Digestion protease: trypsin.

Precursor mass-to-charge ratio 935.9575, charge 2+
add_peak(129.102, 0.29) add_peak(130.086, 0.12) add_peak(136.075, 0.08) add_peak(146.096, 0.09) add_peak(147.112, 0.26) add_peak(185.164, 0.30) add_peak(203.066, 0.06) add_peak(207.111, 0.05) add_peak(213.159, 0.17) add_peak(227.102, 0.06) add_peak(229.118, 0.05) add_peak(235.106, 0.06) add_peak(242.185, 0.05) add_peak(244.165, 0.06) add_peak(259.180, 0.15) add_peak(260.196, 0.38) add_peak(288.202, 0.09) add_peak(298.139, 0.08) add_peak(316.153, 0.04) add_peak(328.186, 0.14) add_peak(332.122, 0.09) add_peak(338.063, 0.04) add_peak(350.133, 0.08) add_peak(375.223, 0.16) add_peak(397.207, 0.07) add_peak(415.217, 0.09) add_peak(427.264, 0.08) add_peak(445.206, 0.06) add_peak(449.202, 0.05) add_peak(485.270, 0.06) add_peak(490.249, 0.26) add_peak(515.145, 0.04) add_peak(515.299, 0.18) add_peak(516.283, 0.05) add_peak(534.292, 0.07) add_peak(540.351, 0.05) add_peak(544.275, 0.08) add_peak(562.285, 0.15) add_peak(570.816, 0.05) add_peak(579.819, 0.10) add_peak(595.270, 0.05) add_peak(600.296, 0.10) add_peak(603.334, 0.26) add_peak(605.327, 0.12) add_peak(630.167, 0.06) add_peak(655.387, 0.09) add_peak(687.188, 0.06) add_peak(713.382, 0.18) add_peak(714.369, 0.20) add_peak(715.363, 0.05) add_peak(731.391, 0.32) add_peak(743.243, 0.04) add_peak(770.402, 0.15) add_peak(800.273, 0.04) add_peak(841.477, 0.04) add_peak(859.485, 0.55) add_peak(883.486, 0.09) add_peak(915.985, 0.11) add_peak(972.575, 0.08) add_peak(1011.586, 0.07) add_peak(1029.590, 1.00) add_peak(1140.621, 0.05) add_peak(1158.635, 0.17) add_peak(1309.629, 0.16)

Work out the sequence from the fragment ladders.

The precursor, m/z 935.9575 with charge state 2+, has neutral mass 1869.900 Da.

y ions in order from the C-terminus, measured from water plus a proton (19.018):
y1 147.112: +128.094 = K
y2 260.196: +113.084 = L/I
y3 375.223: +115.027 = D
y4 490.249: +115.026 = D
y5 603.334: +113.085 = L/I
y6 731.391: +128.057 = Q
y7 859.485: +128.094 = K
y8 972.575: +113.090 = L/I
y9 1029.590: +57.015 = G
y10 1158.635: +129.045 = E
y11 1309.629: +150.994 = C(+47.98)
Delta mass, final y ion to intact peptide (MH+): 561.28 = a gap (residues unknown)

b ladder, starting at 1.007 for a proton, read from the N-terminus:
b2 213.159: +212.152 = tentatively L/I + V, order unknown
b3 328.186: +115.027 = D
b4 415.217: +87.031 = S
b5 562.285: +147.068 = F

That gives [gap 212.152]DSFC[+47.9847]EGLKQLDDLK; these steps do not settle the rest. L is written for L/I.

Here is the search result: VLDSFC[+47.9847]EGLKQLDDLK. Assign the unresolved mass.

VL accounts for the 212.152 gap (calc. 212.152).
Peptide mass: 1869.903 Da (calculated).

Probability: 0.90
Annotated peaks: 1029.590 -> y9; 859.485 -> y7; 260.196 -> y2; 731.391 -> y6; 185.164 -> a2; 129.102 -> y1-H2O; 603.334 -> y5; 490.249 -> y4; 147.112 -> y1; 714.369 -> y6-NH3; 515.299 -> y9 2+; 713.382 -> y6-H2O; 213.159 -> b2; 1158.635 -> y10; 375.223 -> y3; 1309.629 -> y11; 562.285 -> b5; 328.186 -> b3; 130.086 -> y1-NH3; 579.819 -> y10 2+; 332.122 -> internal DSF-H2O; 415.217 -> b4; 427.264 -> internal GLKQ; 350.133 -> internal DSF; 972.575 -> y8; 544.275 -> b5-H2O; 534.292 -> a5; 1011.586 -> y9-H2O; 397.207 -> b4-H2O; 203.066 -> internal DS; 485.270 -> internal KQLD; 235.106 -> internal SF; 229.118 -> internal LD; 570.816 -> y10-H2O 2+; 1140.621 -> y10-H2O; 242.185 -> y2-H2O; 207.111 -> internal SF-CO; 841.477 -> y7-H2O; 338.063 -> internal C[+47.9847]EG; 515.145 -> internal SFC[+47.9847]E